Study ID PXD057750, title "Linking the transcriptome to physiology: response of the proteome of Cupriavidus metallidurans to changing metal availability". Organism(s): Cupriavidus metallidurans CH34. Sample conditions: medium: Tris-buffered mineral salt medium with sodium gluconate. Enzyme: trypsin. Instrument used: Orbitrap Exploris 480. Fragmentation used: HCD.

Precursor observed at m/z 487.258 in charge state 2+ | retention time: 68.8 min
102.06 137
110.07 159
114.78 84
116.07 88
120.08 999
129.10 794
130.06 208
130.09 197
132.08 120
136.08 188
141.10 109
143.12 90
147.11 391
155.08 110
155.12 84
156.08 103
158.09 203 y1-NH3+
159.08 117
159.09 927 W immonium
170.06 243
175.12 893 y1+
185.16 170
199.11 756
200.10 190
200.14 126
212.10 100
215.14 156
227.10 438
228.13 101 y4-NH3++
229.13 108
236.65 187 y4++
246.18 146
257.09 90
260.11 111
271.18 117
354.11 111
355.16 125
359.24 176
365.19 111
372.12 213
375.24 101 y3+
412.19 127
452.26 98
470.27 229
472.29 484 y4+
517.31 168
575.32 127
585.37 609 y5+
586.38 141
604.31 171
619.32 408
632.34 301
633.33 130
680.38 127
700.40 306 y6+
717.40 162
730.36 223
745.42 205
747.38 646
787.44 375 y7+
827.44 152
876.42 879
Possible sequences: {"WSDLPLSR": "99%"}
Modified residues: none
Chemical formula: C44H68N12O13
Cleavages seen: 6 of 7
Taxon: Cupriavidus metallidurans
Neutral mass: 972.501 Da
Probable second peptide in the scan: GGKPYTLIDTAGLR (3+), giving 517.31 y5+; 604.31 b6+; 632.34 y6+; 745.42 y7+